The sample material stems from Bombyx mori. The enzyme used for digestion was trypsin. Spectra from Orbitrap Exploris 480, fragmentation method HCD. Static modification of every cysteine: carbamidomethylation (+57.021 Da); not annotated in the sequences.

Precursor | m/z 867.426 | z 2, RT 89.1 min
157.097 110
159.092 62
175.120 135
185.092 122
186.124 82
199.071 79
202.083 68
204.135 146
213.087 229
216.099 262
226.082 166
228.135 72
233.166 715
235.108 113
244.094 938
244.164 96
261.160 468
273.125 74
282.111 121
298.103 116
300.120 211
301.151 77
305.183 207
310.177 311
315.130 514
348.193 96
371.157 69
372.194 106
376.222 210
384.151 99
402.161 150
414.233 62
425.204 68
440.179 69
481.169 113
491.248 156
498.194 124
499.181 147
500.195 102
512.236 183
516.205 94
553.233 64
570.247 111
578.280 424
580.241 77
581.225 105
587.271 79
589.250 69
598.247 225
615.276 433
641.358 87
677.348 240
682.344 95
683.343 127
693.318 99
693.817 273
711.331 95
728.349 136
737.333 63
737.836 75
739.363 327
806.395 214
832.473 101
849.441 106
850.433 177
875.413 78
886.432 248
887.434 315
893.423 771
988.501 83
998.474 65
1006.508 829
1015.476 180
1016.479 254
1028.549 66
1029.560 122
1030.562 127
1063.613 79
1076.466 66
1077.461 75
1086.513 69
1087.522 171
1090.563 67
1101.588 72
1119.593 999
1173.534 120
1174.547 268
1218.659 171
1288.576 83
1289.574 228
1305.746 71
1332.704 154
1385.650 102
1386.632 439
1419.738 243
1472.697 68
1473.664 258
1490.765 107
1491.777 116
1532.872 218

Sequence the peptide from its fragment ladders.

A precursor at m/z 867.426 with charge 2+ means a neutral mass of 1732.837 Da.

y-ion ladder, read starting at the C-terminus, from H2O plus a proton (19.018):
y2 204.135: +185.117 = possibly G + K
y3 305.183: +101.048 = T
y4 376.222: +71.039 = A
y5 491.248: +115.026 = D
y6 578.280: +87.032 = S
y7 677.348: +99.068 = V
y8 806.395: +129.047 = E
y9 893.423: +87.028 = S
y10 1006.508: +113.085 = L/I
y11 1119.593: +113.085 = L/I
y12 1218.659: +99.066 = V
y13 1332.704: +114.045 = N
y14 1419.738: +87.034 = S
y15 1490.765: +71.027 = A
Last y ion to whole peptide (MH+): 243.08 = possibly D + Q, or E + N

Stepping through the b ions from the N-terminus, beginning from a proton (1.007):
b2 244.094: +243.087 = possibly D + Q, or E + N, or G + W
b3 315.130: +71.036 = A
b4 402.161: +87.031 = S
b5 516.205: +114.044 = N
b6 615.276: +99.071 = V

These steps get as far as {243.087}ASNVLLSEVSDAT{185.117}, leaving the gaps open. Any L could be I.

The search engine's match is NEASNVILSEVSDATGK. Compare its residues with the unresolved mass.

243.087: NE, 243.086 by calculation
185.117: GK, 185.116 by calculation
The peptide's calculated mass is 1732.848 Da.

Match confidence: highly likely, 90%
Annotation: {"y2": 204.135, "y3": 305.183, "y4": 376.222, "y5": 491.248, "y6": 578.280, "y7": 677.348, "y8": 806.395, "y9": 893.423, "y10": 1006.508, "y11": 1119.593, "y12": 1218.659, "y13": 1332.704, "y14": 1419.738, "y15": 1490.765, "b2": 244.094, "b3": 315.130, "b4": 402.161, "b5": 516.205, "b6": 615.276, "y2-H2O": 186.124, "y9-H2O": 875.413, "y10-H2O": 988.501, "y11-H2O": 1101.588, "b2-H2O": 226.082, "b3-NH3": 298.103, "b4-H2O": 384.151, "b5-H2O": 498.194, "b5-NH3": 499.181, "b6-NH3": 598.247, "b7-NH3": 711.331, "a2": 216.099, "int(SN)": 202.083, "int(SNV)": 301.151, "int(SNVI)": 414.233, "y15 iso1": 1491.777}